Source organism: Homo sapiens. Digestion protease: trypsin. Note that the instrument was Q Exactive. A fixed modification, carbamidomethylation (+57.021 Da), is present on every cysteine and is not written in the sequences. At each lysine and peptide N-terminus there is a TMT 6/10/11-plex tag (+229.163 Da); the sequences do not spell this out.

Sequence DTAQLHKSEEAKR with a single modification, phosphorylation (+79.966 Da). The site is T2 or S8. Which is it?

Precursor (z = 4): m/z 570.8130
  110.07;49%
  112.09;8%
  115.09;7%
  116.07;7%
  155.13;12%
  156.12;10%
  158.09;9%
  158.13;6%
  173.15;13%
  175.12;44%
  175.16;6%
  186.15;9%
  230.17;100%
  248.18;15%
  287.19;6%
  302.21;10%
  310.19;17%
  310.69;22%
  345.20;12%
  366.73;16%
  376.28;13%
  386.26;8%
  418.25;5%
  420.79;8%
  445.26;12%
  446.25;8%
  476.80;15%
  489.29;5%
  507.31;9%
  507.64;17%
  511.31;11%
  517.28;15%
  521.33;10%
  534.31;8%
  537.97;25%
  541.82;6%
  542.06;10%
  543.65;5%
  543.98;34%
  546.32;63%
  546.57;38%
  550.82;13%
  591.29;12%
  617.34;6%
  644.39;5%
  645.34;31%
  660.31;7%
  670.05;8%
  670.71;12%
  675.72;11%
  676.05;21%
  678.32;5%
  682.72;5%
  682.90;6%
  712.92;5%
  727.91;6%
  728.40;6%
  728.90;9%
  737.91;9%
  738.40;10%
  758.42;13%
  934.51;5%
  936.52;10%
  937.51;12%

When tested against b3+ at 517.28, b4+ at 645.34 and b5+ at 758.42, the placement at S8 holds and the placement at T2 does not. The modified site is S8, giving DTAQLHKS(+79.97)EEAKR.

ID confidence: confident, 99%
Peaks accounted for:
175.12	y1+
302.21	y3++
366.73	y4++
345.20	b1+
446.25	b2+
517.28	b3+
645.34	b4+
758.42	b5+
418.25	b7+++
158.09	y1-NH3+
644.39	y7-H3PO4++
712.92	y8-H3PO4++
489.29	a3+
617.34	a4+
546.32	p-H3PO4++++
110.07	immonium H
112.09	immonium R-NH3
230.17	intact tag
546.57	p-H3PO4++++ M+1